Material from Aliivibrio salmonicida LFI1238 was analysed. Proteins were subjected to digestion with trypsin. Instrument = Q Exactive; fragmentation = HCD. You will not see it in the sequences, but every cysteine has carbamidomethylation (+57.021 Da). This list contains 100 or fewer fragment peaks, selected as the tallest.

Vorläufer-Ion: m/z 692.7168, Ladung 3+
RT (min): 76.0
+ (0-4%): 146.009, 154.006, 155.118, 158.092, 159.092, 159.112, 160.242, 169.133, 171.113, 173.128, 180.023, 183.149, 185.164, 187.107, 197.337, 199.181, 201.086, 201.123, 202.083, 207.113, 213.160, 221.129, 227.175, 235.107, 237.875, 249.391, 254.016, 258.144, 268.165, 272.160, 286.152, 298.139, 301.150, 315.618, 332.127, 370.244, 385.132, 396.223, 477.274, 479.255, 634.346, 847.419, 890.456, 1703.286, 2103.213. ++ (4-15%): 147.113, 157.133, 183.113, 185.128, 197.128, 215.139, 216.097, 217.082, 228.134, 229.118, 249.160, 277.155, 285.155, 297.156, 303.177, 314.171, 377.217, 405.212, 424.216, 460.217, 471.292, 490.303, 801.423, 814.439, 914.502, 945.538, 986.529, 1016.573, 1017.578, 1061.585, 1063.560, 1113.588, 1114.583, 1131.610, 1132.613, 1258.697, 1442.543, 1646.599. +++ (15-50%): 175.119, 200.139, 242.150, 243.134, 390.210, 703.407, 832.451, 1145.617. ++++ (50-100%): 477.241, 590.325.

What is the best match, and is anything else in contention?
1. GALYLNSVIEALEILSSQR (99%)

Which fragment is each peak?
y_1 +R	175.119
y_2 +Q	303.177
y_3 +S	390.210
y_4 +S	477.241
y_5 +L	590.325
y_6 +I	703.407
y_7 +E	832.451
y_8 +L	945.538
y_9 +A	1016.573
y_10 +E	1145.617
y_11 +I	1258.697
b_3 +GAL	242.150
b_4 +Y	405.212
b_11	1131.610
y_1-NH3	158.092
y_2-NH3	286.152
y_4-NH3	460.217
y_7-H2O	814.439
b_9-NH3	914.502
b_11-H2O	1113.588
b_11-NH3	1114.583
a_4	377.217
internal-AL-CO	157.133
internal-SV-CO	159.112
internal-LS-CO	173.128
internal-LS-H2O	183.113
internal-AL	185.128
internal-VI-CO	185.164
internal-SV	187.107
internal-IL-CO	199.181
internal-LN-CO	200.139
internal-EA	201.086
internal-LS	201.123
internal-NS	202.083
internal-VI	213.160
internal-IE-CO	215.139
internal-SQ	216.097
internal-IL	227.175
internal-LN	228.134
internal-IE	243.134
internal-LY-CO	249.160
internal-LY	277.155
internal-NSV	301.150
internal-IEA	314.171
y_9 isotope	1017.578

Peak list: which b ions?
b3, b4 and b11.

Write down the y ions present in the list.
y1, y2, y3, y4, y5, y6, y7, y8, y9, y10 and y11.

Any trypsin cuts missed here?
No site was missed.

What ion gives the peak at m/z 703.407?
The peak at m/z 703.407 is the ion y_6, which here means the last 6 residues (ILSSQR), charge 1+.